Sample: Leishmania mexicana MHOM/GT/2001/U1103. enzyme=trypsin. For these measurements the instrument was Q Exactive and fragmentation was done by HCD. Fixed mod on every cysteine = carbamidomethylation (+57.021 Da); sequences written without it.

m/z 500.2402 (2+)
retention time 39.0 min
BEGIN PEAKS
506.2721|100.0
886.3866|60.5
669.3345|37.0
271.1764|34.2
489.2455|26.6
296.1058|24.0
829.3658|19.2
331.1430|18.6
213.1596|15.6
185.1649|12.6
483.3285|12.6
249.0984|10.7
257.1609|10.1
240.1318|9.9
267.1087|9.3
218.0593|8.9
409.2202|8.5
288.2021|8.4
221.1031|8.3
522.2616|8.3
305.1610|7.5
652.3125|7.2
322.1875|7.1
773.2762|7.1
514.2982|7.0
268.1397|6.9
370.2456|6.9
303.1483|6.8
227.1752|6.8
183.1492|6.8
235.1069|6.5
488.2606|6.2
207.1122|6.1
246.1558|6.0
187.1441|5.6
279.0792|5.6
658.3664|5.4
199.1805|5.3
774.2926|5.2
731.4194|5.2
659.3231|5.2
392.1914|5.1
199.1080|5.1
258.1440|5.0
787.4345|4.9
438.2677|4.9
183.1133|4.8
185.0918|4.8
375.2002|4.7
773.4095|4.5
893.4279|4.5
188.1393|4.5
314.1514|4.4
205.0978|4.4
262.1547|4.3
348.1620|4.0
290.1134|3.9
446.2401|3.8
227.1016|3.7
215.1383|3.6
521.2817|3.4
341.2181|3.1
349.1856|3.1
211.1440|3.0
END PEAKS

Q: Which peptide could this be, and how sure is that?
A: LGCYPSFR (prob. 0.99)

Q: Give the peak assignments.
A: {"322.19": "y2", "409.22": "y3", "506.27": "y4", "669.33": "y5", "829.37": "y6", "886.39": "y7", "331.14": "b3", "305.16": "y2-17", "392.19": "y3-17", "488.26": "y4-18", "489.25": "y4-17", "652.31": "y5-17", "303.15": "a3", "185.09": "PS internal", "207.11": "SF-28 internal", "218.06": "GC internal", "235.11": "SF internal"}

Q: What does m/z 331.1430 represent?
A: mz=331.1430; ion=b3; description=the first 3 residues (LGC), charge 1+

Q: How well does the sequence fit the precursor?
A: Referenced to the computed m/z of 500.2395, the error is +1.5 ppm.